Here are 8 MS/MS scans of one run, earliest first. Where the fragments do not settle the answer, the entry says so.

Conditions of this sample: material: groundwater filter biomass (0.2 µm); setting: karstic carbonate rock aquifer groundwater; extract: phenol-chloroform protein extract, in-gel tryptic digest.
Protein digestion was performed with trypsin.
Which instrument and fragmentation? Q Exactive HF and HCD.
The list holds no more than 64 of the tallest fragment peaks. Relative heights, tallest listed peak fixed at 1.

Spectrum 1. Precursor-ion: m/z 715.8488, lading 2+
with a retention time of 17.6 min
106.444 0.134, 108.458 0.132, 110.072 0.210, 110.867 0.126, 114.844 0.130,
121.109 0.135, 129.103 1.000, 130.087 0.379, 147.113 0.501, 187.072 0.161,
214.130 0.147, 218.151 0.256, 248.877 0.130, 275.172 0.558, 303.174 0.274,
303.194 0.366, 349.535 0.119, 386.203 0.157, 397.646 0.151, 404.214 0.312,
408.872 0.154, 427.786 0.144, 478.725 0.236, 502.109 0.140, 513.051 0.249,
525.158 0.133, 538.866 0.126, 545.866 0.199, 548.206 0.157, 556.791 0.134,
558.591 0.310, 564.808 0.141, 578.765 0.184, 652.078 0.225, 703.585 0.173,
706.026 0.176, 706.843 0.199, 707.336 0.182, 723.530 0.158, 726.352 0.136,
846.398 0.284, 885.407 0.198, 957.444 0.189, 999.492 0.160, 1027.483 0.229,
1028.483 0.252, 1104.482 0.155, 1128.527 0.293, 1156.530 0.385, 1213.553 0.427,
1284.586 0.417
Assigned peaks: none made
Proposed sequence: none found

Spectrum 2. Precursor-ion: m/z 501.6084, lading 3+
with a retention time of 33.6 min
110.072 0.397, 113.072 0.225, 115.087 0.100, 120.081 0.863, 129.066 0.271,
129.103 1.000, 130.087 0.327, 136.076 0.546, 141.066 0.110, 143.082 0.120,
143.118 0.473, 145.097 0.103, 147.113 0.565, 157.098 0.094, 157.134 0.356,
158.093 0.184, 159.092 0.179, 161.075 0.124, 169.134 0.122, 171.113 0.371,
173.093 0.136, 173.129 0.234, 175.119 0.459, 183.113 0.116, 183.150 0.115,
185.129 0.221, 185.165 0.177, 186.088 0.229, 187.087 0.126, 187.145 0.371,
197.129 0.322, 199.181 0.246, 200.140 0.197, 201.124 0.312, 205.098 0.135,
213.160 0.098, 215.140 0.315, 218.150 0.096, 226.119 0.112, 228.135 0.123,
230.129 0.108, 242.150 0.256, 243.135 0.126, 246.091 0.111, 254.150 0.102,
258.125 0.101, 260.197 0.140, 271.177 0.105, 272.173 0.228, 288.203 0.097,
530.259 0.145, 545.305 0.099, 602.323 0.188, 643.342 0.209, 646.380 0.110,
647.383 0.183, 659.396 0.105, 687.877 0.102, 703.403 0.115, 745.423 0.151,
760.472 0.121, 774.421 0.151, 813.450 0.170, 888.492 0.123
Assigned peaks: {"y(1)": 147.113, "y(10)++": 602.323, "b(2)": 129.066, "b(3)": 186.088, "y(1)-H2O": 129.103, "y(1)-NH3": 130.087, "a(3)": 158.093, "imm. H": 110.072, "imm. Y": 136.076}
Proposed sequence: GAGLALDHLDTYKK isolated at M+1 (prob. 40%)

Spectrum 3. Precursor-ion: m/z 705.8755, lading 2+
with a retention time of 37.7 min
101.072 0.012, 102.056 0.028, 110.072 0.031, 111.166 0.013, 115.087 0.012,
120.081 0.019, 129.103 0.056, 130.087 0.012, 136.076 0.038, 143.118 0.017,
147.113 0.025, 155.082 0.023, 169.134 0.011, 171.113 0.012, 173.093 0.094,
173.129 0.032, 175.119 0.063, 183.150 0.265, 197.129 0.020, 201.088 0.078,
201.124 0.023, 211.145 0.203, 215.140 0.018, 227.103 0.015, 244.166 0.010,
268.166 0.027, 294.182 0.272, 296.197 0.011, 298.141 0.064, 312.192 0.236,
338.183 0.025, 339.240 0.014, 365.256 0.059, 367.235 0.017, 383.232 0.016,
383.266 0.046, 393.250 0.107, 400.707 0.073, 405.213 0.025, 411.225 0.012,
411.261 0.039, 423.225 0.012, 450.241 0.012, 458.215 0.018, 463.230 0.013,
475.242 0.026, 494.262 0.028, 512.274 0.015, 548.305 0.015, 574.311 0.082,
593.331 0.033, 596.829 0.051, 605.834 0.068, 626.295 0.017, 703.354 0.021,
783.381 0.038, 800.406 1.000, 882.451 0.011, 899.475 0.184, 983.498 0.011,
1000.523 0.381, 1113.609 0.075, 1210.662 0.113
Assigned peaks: {"y(1)": 175.119, "y(2)": 338.183, "y(3)": 475.242, "y(4)": 574.311, "y(5)": 703.354, "y(6)": 800.406, "y(6)++": 400.707, "y(7)": 899.475, "y(7)++": 450.241, "y(8)": 1000.523, "y(9)": 1113.609, "y(10)": 1210.662, "y(10)++": 605.834, "b(2)": 201.088, "b(3)": 298.141, "b(4)": 411.225, "b(5)": 512.274, "y(3)-NH3": 458.215, "y(6)-NH3": 783.381, "y(7)-NH3": 882.451, "y(8)-NH3": 983.498, "y(9)-H2O++": 548.305, "y(10)-H2O++": 596.829, "b(5)-H2O": 494.262, "b(6)-H2O": 593.331, "a(2)": 173.093, "a(4)": 383.232, "internal VP-CO": 169.134, "internal TV-CO": 173.129, "internal PL-CO": 183.150, "internal VP": 197.129, "internal TV": 201.124, "internal PL": 211.145, "internal LT": 215.140, "internal PE": 227.103, "internal PLT-H2O": 294.182, "internal PLT": 312.192, "internal PLTV": 411.261, "internal PEVH": 463.230, "internal PEVHY": 626.295, "imm. E": 102.056, "imm. H": 110.072, "imm. Y": 136.076}
Proposed sequence: GE(+14.02)PLTVPEVHYR (prob. 90%)
Calculated monoisotopic mass: 1409.7303 Da

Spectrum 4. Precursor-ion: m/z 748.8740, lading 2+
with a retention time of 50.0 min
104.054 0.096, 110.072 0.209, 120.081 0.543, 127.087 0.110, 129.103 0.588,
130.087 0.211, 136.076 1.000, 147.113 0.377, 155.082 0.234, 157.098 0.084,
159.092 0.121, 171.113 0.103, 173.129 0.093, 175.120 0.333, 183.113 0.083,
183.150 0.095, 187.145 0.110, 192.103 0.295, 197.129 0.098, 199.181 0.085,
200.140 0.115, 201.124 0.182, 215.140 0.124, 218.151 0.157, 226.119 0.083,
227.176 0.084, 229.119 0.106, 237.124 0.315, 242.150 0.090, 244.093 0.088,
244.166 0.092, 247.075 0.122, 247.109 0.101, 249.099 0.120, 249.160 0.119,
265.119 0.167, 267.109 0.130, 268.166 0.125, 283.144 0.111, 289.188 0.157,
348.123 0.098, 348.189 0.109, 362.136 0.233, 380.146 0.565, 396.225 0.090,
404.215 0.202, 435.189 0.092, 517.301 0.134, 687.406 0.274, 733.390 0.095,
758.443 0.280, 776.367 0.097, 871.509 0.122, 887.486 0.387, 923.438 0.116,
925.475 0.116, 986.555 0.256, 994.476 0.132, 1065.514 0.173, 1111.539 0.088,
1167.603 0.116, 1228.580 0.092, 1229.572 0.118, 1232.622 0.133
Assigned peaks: none made
Proposed sequence: no peptide assigned

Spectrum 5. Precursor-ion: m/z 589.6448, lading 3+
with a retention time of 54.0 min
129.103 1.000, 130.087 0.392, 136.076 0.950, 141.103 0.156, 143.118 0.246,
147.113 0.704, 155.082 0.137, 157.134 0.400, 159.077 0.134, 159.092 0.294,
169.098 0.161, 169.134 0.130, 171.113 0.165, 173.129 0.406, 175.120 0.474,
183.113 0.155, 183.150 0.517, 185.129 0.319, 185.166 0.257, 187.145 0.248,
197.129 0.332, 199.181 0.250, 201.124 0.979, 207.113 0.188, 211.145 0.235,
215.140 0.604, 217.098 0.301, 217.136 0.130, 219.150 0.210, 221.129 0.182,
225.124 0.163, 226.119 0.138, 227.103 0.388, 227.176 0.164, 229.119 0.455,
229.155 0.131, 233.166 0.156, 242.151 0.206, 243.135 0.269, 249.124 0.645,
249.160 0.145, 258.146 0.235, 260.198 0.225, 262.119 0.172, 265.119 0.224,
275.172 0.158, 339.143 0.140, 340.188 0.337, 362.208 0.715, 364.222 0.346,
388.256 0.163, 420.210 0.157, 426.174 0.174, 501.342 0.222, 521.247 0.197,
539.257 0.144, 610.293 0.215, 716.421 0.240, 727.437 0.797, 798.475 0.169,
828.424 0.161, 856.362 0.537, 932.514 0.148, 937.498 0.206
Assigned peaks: none made
Proposed sequence: unidentified

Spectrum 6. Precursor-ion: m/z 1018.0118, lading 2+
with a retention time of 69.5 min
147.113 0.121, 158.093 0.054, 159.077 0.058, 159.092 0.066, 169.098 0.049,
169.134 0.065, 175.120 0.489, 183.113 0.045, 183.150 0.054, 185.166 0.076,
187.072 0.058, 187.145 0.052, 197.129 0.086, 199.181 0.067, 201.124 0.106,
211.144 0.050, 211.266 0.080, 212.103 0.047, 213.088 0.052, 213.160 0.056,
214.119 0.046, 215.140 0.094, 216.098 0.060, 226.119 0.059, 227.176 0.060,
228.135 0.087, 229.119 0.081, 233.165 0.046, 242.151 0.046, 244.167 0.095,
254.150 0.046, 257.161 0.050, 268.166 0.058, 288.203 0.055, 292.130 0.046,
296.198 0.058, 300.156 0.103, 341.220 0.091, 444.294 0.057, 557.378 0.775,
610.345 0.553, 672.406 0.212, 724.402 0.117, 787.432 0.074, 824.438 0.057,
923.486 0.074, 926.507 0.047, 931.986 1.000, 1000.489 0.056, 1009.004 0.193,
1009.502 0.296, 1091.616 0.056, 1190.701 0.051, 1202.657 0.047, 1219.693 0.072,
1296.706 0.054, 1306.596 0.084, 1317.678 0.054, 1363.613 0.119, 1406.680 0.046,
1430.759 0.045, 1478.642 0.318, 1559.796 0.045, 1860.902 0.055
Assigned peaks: {"y(1)": 175.120, "y(4)": 444.294, "y(5)": 557.378, "y(6)": 672.406, "y(7)": 787.432, "y(10)": 1219.693, "y(10)++": 610.345, "y(12)++": 724.402, "y(14)++": 824.438, "y(16)++": 931.986, "b(12)": 1363.613, "b(13)": 1478.642, "b(17)": 1860.902, "y(1)-NH3": 158.093, "y(2)-NH3": 257.161, "y(8)-NH3": 926.507, "y(10)-NH3": 1202.657, "y(11)-NH3": 1317.678, "y(12)-NH3": 1430.759, "y(13)-NH3": 1559.796, "precursor-H2O++": 1009.004, "precursor-NH3++": 1009.502, "internal LV-CO": 185.166, "internal LD-CO": 201.124, "internal LV": 213.160, "internal SQ": 216.098, "internal LD": 229.119}
Proposed sequence: GN(+0.98)SQAELDYLRDDLGLVR (prob. 98%)
Calculated monoisotopic mass: 2034.0018 Da

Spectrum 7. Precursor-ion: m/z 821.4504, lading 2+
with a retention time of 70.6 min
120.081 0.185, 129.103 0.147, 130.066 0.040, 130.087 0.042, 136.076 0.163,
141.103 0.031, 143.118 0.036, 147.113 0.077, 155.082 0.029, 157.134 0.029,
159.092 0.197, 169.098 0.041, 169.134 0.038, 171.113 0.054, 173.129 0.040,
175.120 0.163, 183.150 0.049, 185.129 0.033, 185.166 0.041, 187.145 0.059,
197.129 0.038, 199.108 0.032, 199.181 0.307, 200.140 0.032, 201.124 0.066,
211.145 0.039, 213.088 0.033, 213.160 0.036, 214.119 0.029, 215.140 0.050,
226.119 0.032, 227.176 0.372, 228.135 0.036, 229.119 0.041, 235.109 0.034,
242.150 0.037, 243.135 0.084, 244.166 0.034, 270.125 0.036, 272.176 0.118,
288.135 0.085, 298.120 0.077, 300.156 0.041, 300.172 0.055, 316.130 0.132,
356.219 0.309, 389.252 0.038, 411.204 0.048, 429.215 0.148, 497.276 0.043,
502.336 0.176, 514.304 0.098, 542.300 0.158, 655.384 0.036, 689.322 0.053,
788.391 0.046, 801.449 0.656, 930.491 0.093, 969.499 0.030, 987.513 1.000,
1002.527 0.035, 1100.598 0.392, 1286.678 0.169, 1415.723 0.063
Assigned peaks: {"y(1)": 175.120, "y(3)": 389.252, "y(4)": 502.336, "y(7)": 801.449, "y(8)": 930.491, "y(9)": 987.513, "y(10)": 1100.598, "y(11)": 1286.678, "y(12)": 1415.723, "b(2)": 227.176, "b(3)": 356.219, "b(4)": 542.300, "b(5)": 655.384, "y(9)-H2O": 969.499, "a(2)": 199.181, "a(4)": 514.304, "internal LG-CO": 143.118, "internal LG": 171.113, "internal LT-CO": 187.145, "internal LT-H2O": 197.129, "internal DI-CO": 201.124, "internal LT": 215.140, "internal DI": 229.119, "internal LE": 243.135, "internal WL-CO": 272.176, "internal EW-CO": 288.135, "internal EW-H2O": 298.120, "internal LGE": 300.156, "internal WL": 300.172, "internal EW": 316.130, "internal LEW-H2O": 411.204, "internal LEW": 429.215, "imm. W": 159.092}
Proposed sequence: LLEWLGEPSDILTR (prob. 75%)

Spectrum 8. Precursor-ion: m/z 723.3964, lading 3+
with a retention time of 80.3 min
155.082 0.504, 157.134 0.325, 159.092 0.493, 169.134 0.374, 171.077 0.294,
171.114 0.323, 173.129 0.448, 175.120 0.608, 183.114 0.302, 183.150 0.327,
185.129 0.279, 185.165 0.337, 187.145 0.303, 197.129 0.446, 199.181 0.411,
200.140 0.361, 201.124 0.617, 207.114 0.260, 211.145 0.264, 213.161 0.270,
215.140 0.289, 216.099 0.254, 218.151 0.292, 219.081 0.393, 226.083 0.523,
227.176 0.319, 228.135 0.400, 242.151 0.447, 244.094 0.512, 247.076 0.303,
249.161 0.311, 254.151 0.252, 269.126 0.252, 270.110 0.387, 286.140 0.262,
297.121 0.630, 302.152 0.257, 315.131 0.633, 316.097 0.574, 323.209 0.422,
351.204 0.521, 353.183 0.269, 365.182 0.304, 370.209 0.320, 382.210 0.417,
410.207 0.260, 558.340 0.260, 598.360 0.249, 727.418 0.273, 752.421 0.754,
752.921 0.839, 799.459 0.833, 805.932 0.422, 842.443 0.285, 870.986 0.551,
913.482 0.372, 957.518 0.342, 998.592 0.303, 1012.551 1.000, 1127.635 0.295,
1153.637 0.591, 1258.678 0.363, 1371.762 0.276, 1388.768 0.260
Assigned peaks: {"y(2)": 218.151, "y(7)": 799.459, "y(9)": 998.592, "y(10)": 1127.635, "y(11)": 1258.678, "y(12)": 1371.762, "y(15)++": 870.986, "b(2)": 244.094, "b(3)": 315.131, "y(2)-H2O": 200.140, "y(2)-NH3": 201.124, "y(14)-NH3++": 805.932, "b(2)-H2O": 226.083, "b(3)-H2O": 297.121, "b(4)-H2O": 410.207, "a(2)": 216.099, "internal LQQ": 370.209}
Proposed sequence: ENAILQQLMEAKPIED(+14.02)LAK (prob. 55%) / ENAILQQLMEAKPIE(+14.02)DLAK (prob. 35%)
The peaks do not settle the modification site.